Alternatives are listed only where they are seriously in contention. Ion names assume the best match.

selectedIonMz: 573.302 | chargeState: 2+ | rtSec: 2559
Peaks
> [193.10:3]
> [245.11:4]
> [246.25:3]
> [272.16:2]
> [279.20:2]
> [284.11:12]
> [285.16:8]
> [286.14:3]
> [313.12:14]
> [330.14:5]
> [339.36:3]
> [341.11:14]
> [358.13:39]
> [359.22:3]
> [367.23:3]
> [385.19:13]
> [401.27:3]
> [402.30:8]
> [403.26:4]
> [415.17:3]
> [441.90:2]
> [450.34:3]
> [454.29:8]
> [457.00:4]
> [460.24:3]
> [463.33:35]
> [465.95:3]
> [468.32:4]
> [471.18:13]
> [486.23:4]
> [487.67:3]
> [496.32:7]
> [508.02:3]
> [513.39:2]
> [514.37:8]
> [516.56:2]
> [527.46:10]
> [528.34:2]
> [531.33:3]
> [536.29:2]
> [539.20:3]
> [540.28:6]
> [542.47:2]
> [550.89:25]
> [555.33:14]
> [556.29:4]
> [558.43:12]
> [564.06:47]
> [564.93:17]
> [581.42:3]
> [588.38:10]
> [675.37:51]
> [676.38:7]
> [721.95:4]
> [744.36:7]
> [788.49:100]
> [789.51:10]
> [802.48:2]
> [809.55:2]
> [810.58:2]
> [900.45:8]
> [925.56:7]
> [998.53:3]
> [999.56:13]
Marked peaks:
y2 +VK	246.25
y4 +GV	402.30
y5 +E	531.33
y6 +G	588.38
y7 +S	675.37
y8 +L	788.49
y9 +H	925.56
y9^2	463.33
b2 +[Carbamidomethyl]-YH	358.13
b3 +L	471.18
b4 +S	558.43
b6 +GE	744.36
b8 +GV	900.45
b9 +V	999.56
y4-NH3	385.19
y5-H2O	513.39
y5-NH3	514.37
b2-NH3	341.11
b4-H2O	540.28
a1	193.10
a2	330.14
parent-H2O^2	564.06
b2 iso1	359.22
y7 iso1	676.38
y8 iso1	789.51
Call: [Carbamidomethyl]-YHLSGEGVVK
Estimated confidence: 0.75
Close rivals: anything else, probability 0.25

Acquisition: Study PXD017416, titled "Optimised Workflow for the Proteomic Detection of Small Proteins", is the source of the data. The biological material was derived from Bacillus subtilis subsp. subtilis str. 168. Recorded for this sample: strain: 168 trp+; material: cells; extract: trypsin digest; method: LTQ Orbitrap Elite, CID. Digest: trypsin. The technique used to fragment the peptides was CID. Fragments were measured at unit resolution, so match them within 0.5 m/z.